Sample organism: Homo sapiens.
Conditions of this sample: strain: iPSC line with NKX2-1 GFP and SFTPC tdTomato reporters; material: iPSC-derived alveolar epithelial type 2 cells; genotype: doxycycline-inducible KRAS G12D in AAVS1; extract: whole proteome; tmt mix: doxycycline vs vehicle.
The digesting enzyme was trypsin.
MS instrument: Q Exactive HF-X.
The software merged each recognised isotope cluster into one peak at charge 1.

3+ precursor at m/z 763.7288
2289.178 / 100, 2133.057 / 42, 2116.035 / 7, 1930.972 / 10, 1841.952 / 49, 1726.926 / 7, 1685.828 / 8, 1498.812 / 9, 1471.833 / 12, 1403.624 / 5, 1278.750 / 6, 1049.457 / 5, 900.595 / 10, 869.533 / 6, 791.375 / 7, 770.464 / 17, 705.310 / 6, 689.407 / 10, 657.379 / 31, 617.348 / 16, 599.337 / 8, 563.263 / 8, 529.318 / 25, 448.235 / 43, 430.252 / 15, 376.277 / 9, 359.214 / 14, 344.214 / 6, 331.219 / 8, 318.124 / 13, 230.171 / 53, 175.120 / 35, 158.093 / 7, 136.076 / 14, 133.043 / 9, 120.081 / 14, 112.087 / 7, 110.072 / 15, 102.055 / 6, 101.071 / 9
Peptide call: [TMT6plex]-EAVQLVNTREEVEDLC[Carbamidomethyl]R
Chance of being right: 0.99
Modified residues: a TMT 6/10/11-plex tag on the N-terminus and carbamidomethylation on C16 | Chemical formula: C92[13C]4H162N27[15N]O34S | Calculated mass: 2288.1633 Da | Intensity explained: 73% | Protein match: Delta-1-pyrroline-5-carboxylate synthase (ALDH18A1, P54886) | Location: 531-547 | Taxon: Homo sapiens | Observed mass: 2288.165 Da | Residues whose order the peaks leave open: N7-R9, V12-E13, L15-C16
Peak identities: 101.071 imm Q, 102.055 imm E, 112.087 imm R-NH3, 133.043 imm C(cam), 158.093 y1-NH3, 175.120 y1, 230.171 tag ion, 318.124 y2-NH3, 331.219 a1, 359.214 b1, 430.252 b2, 448.235 y3, 529.318 b3, 563.263 y4, 657.379 b4, 770.464 b5, 791.375 y6, 869.533 b6, 1049.457 y8, 1403.624 y11-NH3, 1498.812 b11, 1726.926 b13, 1841.952 b14, 1930.972 y16, 2289.178 prec